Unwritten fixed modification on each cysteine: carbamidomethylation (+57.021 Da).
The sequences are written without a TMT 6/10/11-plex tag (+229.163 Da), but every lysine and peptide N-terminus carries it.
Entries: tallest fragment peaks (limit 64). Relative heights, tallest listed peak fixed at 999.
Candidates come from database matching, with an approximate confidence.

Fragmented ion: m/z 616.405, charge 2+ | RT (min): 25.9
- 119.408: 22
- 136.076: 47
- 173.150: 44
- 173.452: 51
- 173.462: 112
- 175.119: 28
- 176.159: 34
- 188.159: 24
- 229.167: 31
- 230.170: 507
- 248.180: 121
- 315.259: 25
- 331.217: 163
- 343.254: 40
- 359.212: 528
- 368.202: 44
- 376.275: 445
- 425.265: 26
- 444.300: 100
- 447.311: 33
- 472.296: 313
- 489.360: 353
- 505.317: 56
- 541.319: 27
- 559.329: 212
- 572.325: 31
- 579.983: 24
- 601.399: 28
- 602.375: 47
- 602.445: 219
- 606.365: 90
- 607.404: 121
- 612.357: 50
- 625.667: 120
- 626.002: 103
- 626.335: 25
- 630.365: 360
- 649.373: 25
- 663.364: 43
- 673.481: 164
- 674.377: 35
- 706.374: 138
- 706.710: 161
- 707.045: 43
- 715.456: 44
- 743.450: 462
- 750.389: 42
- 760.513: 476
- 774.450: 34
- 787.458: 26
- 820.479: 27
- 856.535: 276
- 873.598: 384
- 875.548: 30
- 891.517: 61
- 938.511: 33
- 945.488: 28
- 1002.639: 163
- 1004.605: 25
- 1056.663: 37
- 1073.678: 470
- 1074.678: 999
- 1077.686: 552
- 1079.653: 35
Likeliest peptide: EISAILK
Probability: 0.50
Close rivals: ELSAILK (0.50)
The sequence fits with Ile and with Leu.
Observed mass: 1230.795 Da
Annotation for the leading candidate: 230.17 -> cleaved tag, 331.22 -> a1, 359.21 -> b1, 376.28 -> y1, 444.30 -> a2, 472.30 -> b2, 489.36 -> y2, 541.32 -> b3-H2O, 559.33 -> b3, 602.38 -> a4, 602.45 -> y3, 607.40 -> parent-H2O++, 612.36 -> b4-H2O, 630.37 -> b4, 673.48 -> y4, 715.46 -> a5, 743.45 -> b5, 760.51 -> y5, 856.54 -> b6, 873.60 -> y6
Likely also present: LAMELAK, 2+, precursor 617.39. Ions: 447.31 -> y2, 674.38 -> b4, 787.46 -> b5, 820.48 -> y5, 891.52 -> y6

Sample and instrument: Derived from Homo sapiens. Sample conditions: material: sperm from semen; clinical group: normal. The protein sample was treated with trypsin for digestion. The measurements used Orbitrap Fusion as the mass spectrometer and HCD for fragmentation.